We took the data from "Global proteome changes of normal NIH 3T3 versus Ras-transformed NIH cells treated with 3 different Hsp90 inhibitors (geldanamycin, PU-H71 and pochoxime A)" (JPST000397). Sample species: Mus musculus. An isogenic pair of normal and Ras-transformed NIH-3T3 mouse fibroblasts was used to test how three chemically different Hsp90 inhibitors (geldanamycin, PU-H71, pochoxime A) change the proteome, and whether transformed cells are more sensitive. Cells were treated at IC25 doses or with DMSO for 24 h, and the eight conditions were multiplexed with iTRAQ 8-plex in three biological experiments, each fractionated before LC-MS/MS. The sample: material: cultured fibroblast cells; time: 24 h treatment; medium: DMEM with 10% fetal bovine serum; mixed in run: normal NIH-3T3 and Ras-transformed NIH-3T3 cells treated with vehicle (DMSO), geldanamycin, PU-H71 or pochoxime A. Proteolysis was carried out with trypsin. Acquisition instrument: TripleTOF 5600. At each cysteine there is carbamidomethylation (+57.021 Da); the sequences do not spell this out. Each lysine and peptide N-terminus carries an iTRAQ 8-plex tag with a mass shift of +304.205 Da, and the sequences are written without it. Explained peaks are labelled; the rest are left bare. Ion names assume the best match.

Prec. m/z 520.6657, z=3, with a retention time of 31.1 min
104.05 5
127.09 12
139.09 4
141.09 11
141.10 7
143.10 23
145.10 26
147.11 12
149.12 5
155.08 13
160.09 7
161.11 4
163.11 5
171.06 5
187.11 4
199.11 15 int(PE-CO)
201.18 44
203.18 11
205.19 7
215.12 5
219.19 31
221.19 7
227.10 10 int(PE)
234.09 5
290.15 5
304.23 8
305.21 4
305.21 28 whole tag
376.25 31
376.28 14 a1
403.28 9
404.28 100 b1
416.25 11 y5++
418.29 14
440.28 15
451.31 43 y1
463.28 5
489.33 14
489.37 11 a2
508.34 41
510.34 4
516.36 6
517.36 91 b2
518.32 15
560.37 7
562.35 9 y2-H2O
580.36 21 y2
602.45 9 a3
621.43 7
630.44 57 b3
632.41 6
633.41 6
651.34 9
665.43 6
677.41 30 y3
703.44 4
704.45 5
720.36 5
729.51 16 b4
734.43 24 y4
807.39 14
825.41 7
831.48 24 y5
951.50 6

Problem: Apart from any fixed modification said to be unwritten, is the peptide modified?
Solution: Modifications to report: none.

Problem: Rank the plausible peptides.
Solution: VLLVPGPEK
Certainty: 99%

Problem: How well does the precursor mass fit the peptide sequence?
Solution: The mass error is -9.9 ppm, as the calculated m/z is 520.6709.

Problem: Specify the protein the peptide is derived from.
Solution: Synaptic vesicle membrane protein VAT-1 homolog (Vat1, Q62465), residues 396 to 404.

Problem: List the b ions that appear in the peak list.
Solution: b1, b2, b3 and b4.

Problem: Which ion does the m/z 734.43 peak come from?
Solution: The annotation at m/z 734.43 is y4, which stands for the last 4 residues (GPEK), charge 1+.